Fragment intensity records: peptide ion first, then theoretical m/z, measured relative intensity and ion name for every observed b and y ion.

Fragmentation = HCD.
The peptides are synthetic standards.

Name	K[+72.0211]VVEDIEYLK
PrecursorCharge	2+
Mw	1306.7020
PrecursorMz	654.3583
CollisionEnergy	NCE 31
peak_mz height label
147.113 21.5 y1
260.197 15.1 y2
300.192 58.5 b2
390.711 1.0 y6 2+
399.260 12.1 b3
423.260 16.5 y3
455.232 5.1 y7 2+
528.303 2.4 b4
552.303 13.5 y4
581.306 0.9 b9 2+
643.330 5.1 b5
665.387 7.2 y5
756.414 3.5 b6
780.414 14.7 y6
885.456 1.9 b7
909.456 29.1 y7
1008.525 100.0 y8
1048.520 0.6 b8
1107.593 20.5 y9

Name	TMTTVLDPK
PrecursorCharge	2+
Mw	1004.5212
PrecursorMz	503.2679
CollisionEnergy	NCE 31
peak_mz height label
147.113 25.4 y1
233.095 16.9 b2
244.166 100.0 y2
334.143 1.7 b3
359.193 5.3 y3
387.224 3.1 y7 2+
435.191 0.9 b4
472.277 5.5 y4
571.345 5.3 y5
672.393 11.4 y6
762.370 3.1 b7
773.440 36.9 y7
904.481 1.4 y8

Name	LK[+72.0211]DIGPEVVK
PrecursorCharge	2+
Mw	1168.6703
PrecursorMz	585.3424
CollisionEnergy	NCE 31
peak_mz height label
147.113 48.3 y1
246.181 16.1 y2
314.207 32.3 b2
345.250 6.9 y3
348.700 1.2 b6 2+
371.229 0.5 y7 2+
413.221 5.0 b7 2+
428.742 0.5 y8 2+
429.234 64.2 b3
528.800 6.3 y9 2+
571.345 24.5 y5
599.340 2.0 b5
628.366 53.0 y6
741.451 22.6 y7
856.477 100.0 y8
924.504 1.3 b8
1056.594 18.9 y9

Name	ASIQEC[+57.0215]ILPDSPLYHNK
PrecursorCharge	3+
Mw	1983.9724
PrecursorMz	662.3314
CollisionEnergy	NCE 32
peak_mz height label
131.081 18.1 y2 2+
147.113 61.5 y1
261.156 41.0 y2
272.160 21.2 b3
281.143 2.9 y4 2+
386.211 20.6 y6 2+
398.215 29.2 y3
400.219 19.2 b4
429.727 2.9 y7 2+
487.241 1.4 y8 2+
535.767 38.7 y9 2+
561.278 13.4 y4
674.362 1.7 y5
689.292 14.3 b6
771.415 25.1 y6
793.388 13.6 y13 2+
802.376 12.3 b7
858.447 38.0 y7
973.474 11.2 y8
1070.526 100.0 y9
1183.611 9.5 y10
1296.695 8.5 y11
1456.725 2.4 y12

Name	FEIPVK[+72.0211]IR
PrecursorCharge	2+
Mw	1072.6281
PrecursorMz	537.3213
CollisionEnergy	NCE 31
peak_mz height label
175.119 14.6 y1
277.118 72.3 b2
288.203 2.5 y2
342.724 19.8 y5 2+
390.202 2.5 b3
393.723 0.2 b6 2+
399.266 5.9 y6 2+
487.255 1.1 b4
488.319 5.9 y3
587.388 4.4 y4
684.440 100.0 y5
786.440 0.3 b6
797.524 15.6 y6
926.567 2.7 y7

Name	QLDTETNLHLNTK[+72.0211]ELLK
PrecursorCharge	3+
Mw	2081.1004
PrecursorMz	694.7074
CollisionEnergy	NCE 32
peak_mz height label
147.113 100.0 y1
187.144 6.6 y3 2+
242.150 33.0 b2
260.197 42.8 y2
357.177 6.9 b3
373.281 24.6 y3
502.324 17.0 y4
515.811 2.5 y8 2+
584.340 45.2 y9 2+
640.318 15.1 b11 2+
640.882 18.1 y10 2+
690.841 2.6 b12 2+
697.904 24.7 y11 2+
702.440 15.7 y5
748.428 94.5 y12 2+
802.358 1.9 b7
803.487 16.7 y6
812.949 59.4 y13 2+
855.421 1.0 b14 2+
863.473 40.2 y14 2+
911.963 18.6 b15 2+
917.530 62.7 y7
920.986 83.4 y15 2+
968.505 2.5 b16 2+
977.528 15.0 y16 2+
1030.614 58.3 y8
1167.673 40.8 y9
1280.757 5.4 y10
1394.800 2.3 y11
1495.848 2.7 y12
1624.891 0.8 y13

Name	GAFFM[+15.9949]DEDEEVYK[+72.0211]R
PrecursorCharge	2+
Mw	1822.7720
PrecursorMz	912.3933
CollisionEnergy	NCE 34
peak_mz height label
129.066 4.5 b2
175.119 100.0 y1
276.134 32.1 b3
375.235 16.1 y2
538.298 32.9 y3
637.367 20.1 y4
766.409 21.2 y5
895.452 24.5 y6
1010.479 28.5 y7
1139.521 25.2 y8
1254.548 60.4 y9
1401.584 12.7 y10

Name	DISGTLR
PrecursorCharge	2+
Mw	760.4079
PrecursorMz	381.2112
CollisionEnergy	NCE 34
peak_mz height label
175.119 35.5 y1
229.118 35.0 b2
288.203 13.8 y2
316.150 100.0 b3
323.698 2.5 y6 2+
373.172 8.0 b4
446.272 36.9 y4
646.388 8.3 y6

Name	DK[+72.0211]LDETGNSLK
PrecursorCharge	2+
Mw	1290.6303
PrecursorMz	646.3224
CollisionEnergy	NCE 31
peak_mz height label
147.113 35.3 y1
260.197 8.5 y2
316.150 100.0 b2
337.156 1.5 b5 2+
347.229 11.2 y3
387.679 0.3 b6 2+
429.234 19.1 b3
461.272 2.2 y4
473.212 4.1 b8 2+
518.293 16.2 y5
544.261 5.0 b4
573.270 16.2 b10 2+
588.809 1.2 y10 2+
619.341 26.3 y6
673.304 1.4 b5
748.384 17.9 y7
774.352 0.2 b6
831.373 4.5 b7
863.411 66.1 y8
945.416 1.3 b8
976.495 72.5 y9
1032.448 1.2 b9

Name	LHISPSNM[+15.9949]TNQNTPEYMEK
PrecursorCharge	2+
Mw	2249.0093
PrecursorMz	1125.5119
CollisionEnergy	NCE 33
peak_mz height label
251.150 100.0 b2
276.155 12.0 y2
364.234 45.9 b3
407.196 10.3 y3
451.266 13.0 b4
570.255 13.3 y9 2+
570.259 13.3 y4
796.355 37.3 y6

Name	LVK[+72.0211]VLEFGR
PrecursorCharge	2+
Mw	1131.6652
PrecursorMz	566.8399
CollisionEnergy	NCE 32
peak_mz height label
175.119 10.7 y1
213.160 24.3 b2
232.140 9.2 y2
311.171 1.0 y5 2+
379.209 25.0 y3
413.276 50.5 b3
451.273 0.8 b7 2+
460.764 13.1 y7 2+
508.251 28.4 y4
510.298 7.1 y8 2+
512.344 5.4 b4
621.336 83.8 y5
625.428 0.8 b5
720.404 100.0 y6
754.471 0.2 b6
901.539 0.1 b7
920.520 97.6 y7
1019.588 8.1 y8

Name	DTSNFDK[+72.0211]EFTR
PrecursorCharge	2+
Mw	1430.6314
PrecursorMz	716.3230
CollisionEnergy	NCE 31
peak_mz height label
175.119 100.0 y1
217.082 23.0 b2
276.167 26.3 y2
418.157 2.9 b4
434.214 1.8 y6 2+
507.748 3.1 y7 2+
552.278 23.2 y4
564.770 10.2 y8 2+
565.225 4.8 b5
629.267 17.8 b10 2+
752.394 38.1 y5
867.421 49.2 y6
880.368 0.8 b7
1014.489 16.2 y7
1128.532 40.7 y8
1215.564 20.9 y9

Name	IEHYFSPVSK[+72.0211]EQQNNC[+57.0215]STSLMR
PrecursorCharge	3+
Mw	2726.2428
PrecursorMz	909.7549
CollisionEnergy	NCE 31
peak_mz height label
175.119 70.7 y1
243.134 4.4 b2
304.165 12.8 y5 2+
306.159 22.3 y2
380.193 15.5 b3
389.182 3.6 b6 2+
419.243 6.4 y3
437.708 2.5 b7 2+
506.276 32.8 y4
543.256 14.2 b4
605.769 2.4 y10 2+
607.323 15.1 y5
630.817 8.7 b10 2+
669.798 8.8 y11 2+
690.325 9.6 b5
694.355 36.0 y6
695.338 100.0 b11 2+
777.357 19.6 b6
874.409 18.3 b7
880.418 11.0 b14 2+
968.429 6.5 y8
973.478 24.7 b8
1060.510 16.1 b9
1260.626 1.9 b10
1277.073 2.2 b21 2+
1389.668 72.8 b11

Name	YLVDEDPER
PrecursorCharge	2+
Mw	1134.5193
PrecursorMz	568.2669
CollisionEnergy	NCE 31
peak_mz height label
175.119 37.5 y1
277.155 71.3 b2
304.162 5.1 y2
323.146 0.4 y5 2+
376.223 3.6 b3
401.214 73.3 y3
430.193 1.3 y7 2+
516.241 19.2 y4
620.293 0.7 b5
645.284 36.0 y5
760.311 67.6 y6
832.372 0.4 b7
859.379 100.0 y7
961.415 1.0 b8
972.463 16.9 y8